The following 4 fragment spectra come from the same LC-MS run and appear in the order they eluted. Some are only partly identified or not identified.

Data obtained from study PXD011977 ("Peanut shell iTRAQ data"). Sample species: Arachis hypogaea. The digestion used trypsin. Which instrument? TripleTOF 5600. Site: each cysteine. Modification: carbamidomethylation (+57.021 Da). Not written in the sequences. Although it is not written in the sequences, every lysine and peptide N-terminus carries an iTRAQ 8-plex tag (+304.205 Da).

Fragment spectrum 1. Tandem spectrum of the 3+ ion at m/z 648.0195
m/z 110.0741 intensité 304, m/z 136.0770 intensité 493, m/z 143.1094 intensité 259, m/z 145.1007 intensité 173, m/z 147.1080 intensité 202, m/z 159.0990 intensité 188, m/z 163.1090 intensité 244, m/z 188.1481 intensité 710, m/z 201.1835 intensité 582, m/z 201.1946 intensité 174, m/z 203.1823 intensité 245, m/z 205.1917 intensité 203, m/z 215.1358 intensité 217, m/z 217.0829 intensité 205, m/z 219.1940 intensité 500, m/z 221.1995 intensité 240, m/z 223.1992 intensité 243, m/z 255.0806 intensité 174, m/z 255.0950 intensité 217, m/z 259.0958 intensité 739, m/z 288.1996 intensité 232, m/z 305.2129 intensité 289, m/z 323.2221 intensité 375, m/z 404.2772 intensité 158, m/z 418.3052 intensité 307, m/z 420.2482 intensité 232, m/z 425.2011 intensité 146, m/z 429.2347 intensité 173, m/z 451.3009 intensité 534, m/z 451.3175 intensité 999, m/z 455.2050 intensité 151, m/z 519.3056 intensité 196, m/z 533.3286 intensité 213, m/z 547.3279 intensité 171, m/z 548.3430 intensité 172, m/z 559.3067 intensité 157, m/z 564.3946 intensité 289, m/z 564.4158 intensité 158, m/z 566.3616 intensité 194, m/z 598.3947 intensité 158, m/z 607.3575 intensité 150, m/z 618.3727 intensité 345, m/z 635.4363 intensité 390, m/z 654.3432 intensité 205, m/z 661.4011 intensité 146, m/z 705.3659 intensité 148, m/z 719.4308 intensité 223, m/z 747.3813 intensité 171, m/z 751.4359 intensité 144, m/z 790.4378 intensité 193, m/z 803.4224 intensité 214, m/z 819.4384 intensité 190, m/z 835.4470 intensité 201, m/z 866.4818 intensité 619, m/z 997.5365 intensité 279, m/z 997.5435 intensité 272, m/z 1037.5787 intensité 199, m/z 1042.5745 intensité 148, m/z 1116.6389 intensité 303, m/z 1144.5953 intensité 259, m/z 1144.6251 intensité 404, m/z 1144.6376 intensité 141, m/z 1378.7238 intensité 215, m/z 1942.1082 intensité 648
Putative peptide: DVVFTYDVTFK
ID confidence: 60%
Annotation:
m/z 110.0741 intensité 304 ?, m/z 136.0770 intensité 493 Y immonium, m/z 143.1094 intensité 259 ?, m/z 145.1007 intensité 173 ?, m/z 147.1080 intensité 202 ?, m/z 159.0990 intensité 188 ?, m/z 163.1090 intensité 244 ?, m/z 188.1481 intensité 710 ?, m/z 201.1835 intensité 582 ?, m/z 201.1946 intensité 174 ?, m/z 203.1823 intensité 245 ?, m/z 205.1917 intensité 203 ?, m/z 215.1358 intensité 217 ?, m/z 217.0829 intensité 205 ?, m/z 219.1940 intensité 500 ?, m/z 221.1995 intensité 240 ?, m/z 223.1992 intensité 243 ?, m/z 255.0806 intensité 174 ?, m/z 255.0950 intensité 217 ?, m/z 259.0958 intensité 739 ?, m/z 288.1996 intensité 232 ?, m/z 305.2129 intensité 289 whole tag, m/z 323.2221 intensité 375 ?, m/z 404.2772 intensité 158 ?, m/z 418.3052 intensité 307 ?, m/z 420.2482 intensité 232 ?, m/z 425.2011 intensité 146 ?, m/z 429.2347 intensité 173 ?, m/z 451.3009 intensité 534 ?, m/z 451.3175 intensité 999 y1, m/z 455.2050 intensité 151 ?, m/z 519.3056 intensité 196 b2, m/z 533.3286 intensité 213 ?, m/z 547.3279 intensité 171 ?, m/z 548.3430 intensité 172 ?, m/z 559.3067 intensité 157 ?, m/z 564.3946 intensité 289 ?, m/z 564.4158 intensité 158 ?, m/z 566.3616 intensité 194 ?, m/z 598.3947 intensité 158 y2, m/z 607.3575 intensité 150 ?, m/z 618.3727 intensité 345 b3, m/z 635.4363 intensité 390 ?, m/z 654.3432 intensité 205 y8-NH3++, m/z 661.4011 intensité 146 ?, m/z 705.3659 intensité 148 ?, m/z 719.4308 intensité 223 ?, m/z 747.3813 intensité 171 ?, m/z 751.4359 intensité 144 ?, m/z 790.4378 intensité 193 ?, m/z 803.4224 intensité 214 ?, m/z 819.4384 intensité 190 ?, m/z 835.4470 intensité 201 ?, m/z 866.4818 intensité 619 b5, m/z 997.5365 intensité 279 ?, m/z 997.5435 intensité 272 ?, m/z 1037.5787 intensité 199 ?, m/z 1042.5745 intensité 148 ?, m/z 1116.6389 intensité 303 ?, m/z 1144.5953 intensité 259 b7, m/z 1144.6251 intensité 404 ?, m/z 1144.6376 intensité 141 ?, m/z 1378.7238 intensité 215 ?, m/z 1942.1082 intensité 648 ?

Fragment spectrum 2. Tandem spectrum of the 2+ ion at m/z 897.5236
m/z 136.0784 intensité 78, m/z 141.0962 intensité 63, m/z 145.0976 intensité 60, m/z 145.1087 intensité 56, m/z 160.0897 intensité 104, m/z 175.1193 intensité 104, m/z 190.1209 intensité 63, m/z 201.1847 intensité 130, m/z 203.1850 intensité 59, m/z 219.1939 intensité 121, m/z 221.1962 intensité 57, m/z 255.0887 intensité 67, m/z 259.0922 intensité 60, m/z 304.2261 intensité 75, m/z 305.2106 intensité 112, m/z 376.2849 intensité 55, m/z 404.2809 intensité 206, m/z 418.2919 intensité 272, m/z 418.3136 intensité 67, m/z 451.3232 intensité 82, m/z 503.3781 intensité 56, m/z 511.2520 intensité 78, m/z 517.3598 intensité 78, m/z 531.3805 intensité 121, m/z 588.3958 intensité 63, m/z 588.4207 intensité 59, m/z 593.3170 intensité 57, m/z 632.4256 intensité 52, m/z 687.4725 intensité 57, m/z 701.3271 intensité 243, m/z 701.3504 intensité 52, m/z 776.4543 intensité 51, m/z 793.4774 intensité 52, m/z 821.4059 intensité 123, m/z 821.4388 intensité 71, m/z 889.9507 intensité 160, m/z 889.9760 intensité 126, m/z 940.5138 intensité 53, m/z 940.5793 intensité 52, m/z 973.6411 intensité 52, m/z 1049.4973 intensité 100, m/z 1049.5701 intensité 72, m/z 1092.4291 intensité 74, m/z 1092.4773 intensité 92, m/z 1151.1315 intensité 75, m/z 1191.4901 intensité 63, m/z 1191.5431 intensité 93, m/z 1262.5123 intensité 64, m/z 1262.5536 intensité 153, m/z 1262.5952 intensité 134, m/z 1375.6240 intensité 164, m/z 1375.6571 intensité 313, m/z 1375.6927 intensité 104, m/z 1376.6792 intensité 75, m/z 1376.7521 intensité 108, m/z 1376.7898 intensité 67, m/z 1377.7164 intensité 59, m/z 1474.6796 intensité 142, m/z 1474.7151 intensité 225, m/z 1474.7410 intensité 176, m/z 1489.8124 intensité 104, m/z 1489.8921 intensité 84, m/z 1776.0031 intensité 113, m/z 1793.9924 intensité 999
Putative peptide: LLTLLDTGSTQATR
ID confidence: 55%
Annotation:
m/z 136.0784 intensité 78 ?, m/z 141.0962 intensité 63 ?, m/z 145.0976 intensité 60 ?, m/z 145.1087 intensité 56 ?, m/z 160.0897 intensité 104 ?, m/z 175.1193 intensité 104 y1, m/z 190.1209 intensité 63 ?, m/z 201.1847 intensité 130 ?, m/z 203.1850 intensité 59 ?, m/z 219.1939 intensité 121 ?, m/z 221.1962 intensité 57 ?, m/z 255.0887 intensité 67 ?, m/z 259.0922 intensité 60 ?, m/z 304.2261 intensité 75 ?, m/z 305.2106 intensité 112 whole tag, m/z 376.2849 intensité 55 ?, m/z 404.2809 intensité 206 ?, m/z 418.2919 intensité 272 b1, m/z 418.3136 intensité 67 ?, m/z 451.3232 intensité 82 ?, m/z 503.3781 intensité 56 a2, m/z 511.2520 intensité 78 ?, m/z 517.3598 intensité 78 ?, m/z 531.3805 intensité 121 b2, m/z 588.3958 intensité 63 ?, m/z 588.4207 intensité 59 ?, m/z 593.3170 intensité 57 ?, m/z 632.4256 intensité 52 b3, m/z 687.4725 intensité 57 ?, m/z 701.3271 intensité 243 ?, m/z 701.3504 intensité 52 ?, m/z 776.4543 intensité 51 ?, m/z 793.4774 intensité 52 ?, m/z 821.4059 intensité 123 y8, m/z 821.4388 intensité 71 ?, m/z 889.9507 intensité 160 ?, m/z 889.9760 intensité 126 ?, m/z 940.5138 intensité 53 ?, m/z 940.5793 intensité 52 ?, m/z 973.6411 intensité 52 b6, m/z 1049.4973 intensité 100 ?, m/z 1049.5701 intensité 72 ?, m/z 1092.4291 intensité 74 ?, m/z 1092.4773 intensité 92 ?, m/z 1151.1315 intensité 75 ?, m/z 1191.4901 intensité 63 ?, m/z 1191.5431 intensité 93 ?, m/z 1262.5123 intensité 64 ?, m/z 1262.5536 intensité 153 ?, m/z 1262.5952 intensité 134 ?, m/z 1375.6240 intensité 164 ?, m/z 1375.6571 intensité 313 ?, m/z 1375.6927 intensité 104 ?, m/z 1376.6792 intensité 75 ?, m/z 1376.7521 intensité 108 y13, m/z 1376.7898 intensité 67 ?, m/z 1377.7164 intensité 59 ?, m/z 1474.6796 intensité 142 ?, m/z 1474.7151 intensité 225 ?, m/z 1474.7410 intensité 176 ?, m/z 1489.8124 intensité 104 ?, m/z 1489.8921 intensité 84 ?, m/z 1776.0031 intensité 113 ?, m/z 1793.9924 intensité 999 ?

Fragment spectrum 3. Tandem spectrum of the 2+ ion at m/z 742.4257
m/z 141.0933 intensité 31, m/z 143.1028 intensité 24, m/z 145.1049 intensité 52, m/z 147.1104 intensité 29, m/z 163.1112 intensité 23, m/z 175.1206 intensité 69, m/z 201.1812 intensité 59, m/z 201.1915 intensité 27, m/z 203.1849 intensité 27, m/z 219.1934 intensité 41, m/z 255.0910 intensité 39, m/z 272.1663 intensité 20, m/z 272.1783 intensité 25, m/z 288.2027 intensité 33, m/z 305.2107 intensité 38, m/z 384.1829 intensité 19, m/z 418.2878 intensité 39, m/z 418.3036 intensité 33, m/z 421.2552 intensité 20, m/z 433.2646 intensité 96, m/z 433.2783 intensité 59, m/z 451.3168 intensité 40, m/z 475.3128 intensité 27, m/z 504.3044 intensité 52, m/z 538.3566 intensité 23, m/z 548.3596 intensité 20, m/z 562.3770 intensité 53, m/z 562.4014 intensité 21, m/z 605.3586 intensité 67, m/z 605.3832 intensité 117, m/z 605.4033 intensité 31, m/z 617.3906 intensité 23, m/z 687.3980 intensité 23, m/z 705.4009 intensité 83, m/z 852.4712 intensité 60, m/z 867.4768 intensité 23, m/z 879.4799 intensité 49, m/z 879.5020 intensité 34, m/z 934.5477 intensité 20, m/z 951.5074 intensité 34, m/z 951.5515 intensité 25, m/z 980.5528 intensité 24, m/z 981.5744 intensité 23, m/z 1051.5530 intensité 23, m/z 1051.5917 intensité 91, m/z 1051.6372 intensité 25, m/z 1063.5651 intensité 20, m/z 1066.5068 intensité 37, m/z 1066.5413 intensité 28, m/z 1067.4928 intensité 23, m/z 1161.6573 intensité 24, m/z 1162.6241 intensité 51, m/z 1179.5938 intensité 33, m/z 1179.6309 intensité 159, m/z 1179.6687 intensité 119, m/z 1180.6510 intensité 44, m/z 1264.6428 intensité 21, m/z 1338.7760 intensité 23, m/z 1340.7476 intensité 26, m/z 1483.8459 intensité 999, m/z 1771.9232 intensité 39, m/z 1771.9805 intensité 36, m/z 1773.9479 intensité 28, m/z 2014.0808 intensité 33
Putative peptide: QALFDLAVFR
ID confidence: 99%
Modifications: only the fixed ones
Molecular formula: C63[13C]7H110N17[15N]O17
Calculated monoisotopic mass: 1482.8502 Da
Residues the ladder does not order: F4-D5, L6-A7, V8-F9
Annotation:
m/z 141.0933 intensité 31 ?, m/z 143.1028 intensité 24 ?, m/z 145.1049 intensité 52 ?, m/z 147.1104 intensité 29 ?, m/z 163.1112 intensité 23 ?, m/z 175.1206 intensité 69 y1, m/z 201.1812 intensité 59 ?, m/z 201.1915 intensité 27 ?, m/z 203.1849 intensité 27 ?, m/z 219.1934 intensité 41 ?, m/z 255.0910 intensité 39 ?, m/z 272.1663 intensité 20 ?, m/z 272.1783 intensité 25 ?, m/z 288.2027 intensité 33 ?, m/z 305.2107 intensité 38 whole tag, m/z 384.1829 intensité 19 ?, m/z 418.2878 intensité 39 ?, m/z 418.3036 intensité 33 ?, m/z 421.2552 intensité 20 y3, m/z 433.2646 intensité 96 b1, m/z 433.2783 intensité 59 ?, m/z 451.3168 intensité 40 ?, m/z 475.3128 intensité 27 ?, m/z 504.3044 intensité 52 b2, m/z 538.3566 intensité 23 ?, m/z 548.3596 intensité 20 ?, m/z 562.3770 intensité 53 ?, m/z 562.4014 intensité 21 ?, m/z 605.3586 intensité 67 ?, m/z 605.3832 intensité 117 y5, m/z 605.4033 intensité 31 ?, m/z 617.3906 intensité 23 b3, m/z 687.3980 intensité 23 ?, m/z 705.4009 intensité 83 ?, m/z 852.4712 intensité 60 ?, m/z 867.4768 intensité 23 y7, m/z 879.4799 intensité 49 b5, m/z 879.5020 intensité 34 ?, m/z 934.5477 intensité 20 ?, m/z 951.5074 intensité 34 ?, m/z 951.5515 intensité 25 ?, m/z 980.5528 intensité 24 y8, m/z 981.5744 intensité 23 ?, m/z 1051.5530 intensité 23 ?, m/z 1051.5917 intensité 91 y9, m/z 1051.6372 intensité 25 ?, m/z 1063.5651 intensité 20 ?, m/z 1066.5068 intensité 37 ?, m/z 1066.5413 intensité 28 ?, m/z 1067.4928 intensité 23 ?, m/z 1161.6573 intensité 24 ?, m/z 1162.6241 intensité 51 ?, m/z 1179.5938 intensité 33 ?, m/z 1179.6309 intensité 159 ?, m/z 1179.6687 intensité 119 ?, m/z 1180.6510 intensité 44 ?, m/z 1264.6428 intensité 21 ?, m/z 1338.7760 intensité 23 ?, m/z 1340.7476 intensité 26 ?, m/z 1483.8459 intensité 999 precursor, m/z 1771.9232 intensité 39 ?, m/z 1771.9805 intensité 36 ?, m/z 1773.9479 intensité 28 ?, m/z 2014.0808 intensité 33 ?

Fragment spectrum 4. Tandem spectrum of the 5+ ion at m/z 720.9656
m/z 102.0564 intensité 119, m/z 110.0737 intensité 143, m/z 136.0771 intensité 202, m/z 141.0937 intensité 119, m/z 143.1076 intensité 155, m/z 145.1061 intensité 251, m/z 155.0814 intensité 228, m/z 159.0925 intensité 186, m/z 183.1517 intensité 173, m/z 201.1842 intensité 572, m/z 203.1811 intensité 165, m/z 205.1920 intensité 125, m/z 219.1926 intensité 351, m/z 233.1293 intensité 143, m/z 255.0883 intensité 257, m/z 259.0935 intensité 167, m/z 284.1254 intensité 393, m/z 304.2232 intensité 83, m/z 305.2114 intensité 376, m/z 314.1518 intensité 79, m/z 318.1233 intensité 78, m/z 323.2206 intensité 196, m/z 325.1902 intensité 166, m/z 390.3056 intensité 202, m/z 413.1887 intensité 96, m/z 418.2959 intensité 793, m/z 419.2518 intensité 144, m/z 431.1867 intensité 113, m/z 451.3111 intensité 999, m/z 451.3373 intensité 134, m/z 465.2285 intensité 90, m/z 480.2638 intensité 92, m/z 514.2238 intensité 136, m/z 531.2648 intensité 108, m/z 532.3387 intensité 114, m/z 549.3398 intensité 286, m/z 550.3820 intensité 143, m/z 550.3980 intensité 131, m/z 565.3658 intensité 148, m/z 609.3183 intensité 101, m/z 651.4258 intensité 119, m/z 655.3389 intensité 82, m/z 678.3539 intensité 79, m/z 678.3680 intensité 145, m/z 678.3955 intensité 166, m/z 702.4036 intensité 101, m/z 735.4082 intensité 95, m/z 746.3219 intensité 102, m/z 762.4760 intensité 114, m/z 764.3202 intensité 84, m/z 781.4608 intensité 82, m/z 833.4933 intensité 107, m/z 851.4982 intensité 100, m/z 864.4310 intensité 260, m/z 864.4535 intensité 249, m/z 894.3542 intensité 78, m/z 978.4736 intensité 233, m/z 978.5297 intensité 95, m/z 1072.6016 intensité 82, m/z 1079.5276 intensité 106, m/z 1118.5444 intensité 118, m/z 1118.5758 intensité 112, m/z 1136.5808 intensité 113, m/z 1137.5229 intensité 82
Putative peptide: LMEGENTGPINIGNPGEFTMTELAETVK
ID confidence: 90%
Modifications: only the fixed ones
Molecular formula: C142[13C]14H254N38[15N]2O52S2
Calculated monoisotopic mass: 3599.8313 Da
Residues the ladder does not order: G8-L23, A24-E25
Annotation:
m/z 102.0564 intensité 119 ?, m/z 110.0737 intensité 143 ?, m/z 136.0771 intensité 202 ?, m/z 141.0937 intensité 119 ?, m/z 143.1076 intensité 155 ?, m/z 145.1061 intensité 251 ?, m/z 155.0814 intensité 228 ?, m/z 159.0925 intensité 186 ?, m/z 183.1517 intensité 173 ?, m/z 201.1842 intensité 572 ?, m/z 203.1811 intensité 165 ?, m/z 205.1920 intensité 125 ?, m/z 219.1926 intensité 351 ?, m/z 233.1293 intensité 143 ?, m/z 255.0883 intensité 257 ?, m/z 259.0935 intensité 167 ?, m/z 284.1254 intensité 393 ?, m/z 304.2232 intensité 83 ?, m/z 305.2114 intensité 376 whole tag, m/z 314.1518 intensité 79 ?, m/z 318.1233 intensité 78 ?, m/z 323.2206 intensité 196 ?, m/z 325.1902 intensité 166 ?, m/z 390.3056 intensité 202 a1, m/z 413.1887 intensité 96 ?, m/z 418.2959 intensité 793 b1, m/z 419.2518 intensité 144 ?, m/z 431.1867 intensité 113 int(PGEF), m/z 451.3111 intensité 999 y1, m/z 451.3373 intensité 134 ?, m/z 465.2285 intensité 90 ?, m/z 480.2638 intensité 92 ?, m/z 514.2238 intensité 136 ?, m/z 531.2648 intensité 108 ?, m/z 532.3387 intensité 114 ?, m/z 549.3398 intensité 286 b2, m/z 550.3820 intensité 143 y2, m/z 550.3980 intensité 131 ?, m/z 565.3658 intensité 148 ?, m/z 609.3183 intensité 101 ?, m/z 651.4258 intensité 119 y3, m/z 655.3389 intensité 82 ?, m/z 678.3539 intensité 79 ?, m/z 678.3680 intensité 145 b3, m/z 678.3955 intensité 166 ?, m/z 702.4036 intensité 101 ?, m/z 735.4082 intensité 95 b4, m/z 746.3219 intensité 102 ?, m/z 762.4760 intensité 114 y4-H2O, m/z 764.3202 intensité 84 ?, m/z 781.4608 intensité 82 ?, m/z 833.4933 intensité 107 y5-H2O, m/z 851.4982 intensité 100 y5, m/z 864.4310 intensité 260 ?, m/z 864.4535 intensité 249 b5, m/z 894.3542 intensité 78 ?, m/z 978.4736 intensité 233 b6, m/z 978.5297 intensité 95 ?, m/z 1072.6016 intensité 82 ?, m/z 1079.5276 intensité 106 b7, m/z 1118.5444 intensité 118 b8-H2O, m/z 1118.5758 intensité 112 ?, m/z 1136.5808 intensité 113 ?, m/z 1137.5229 intensité 82 ?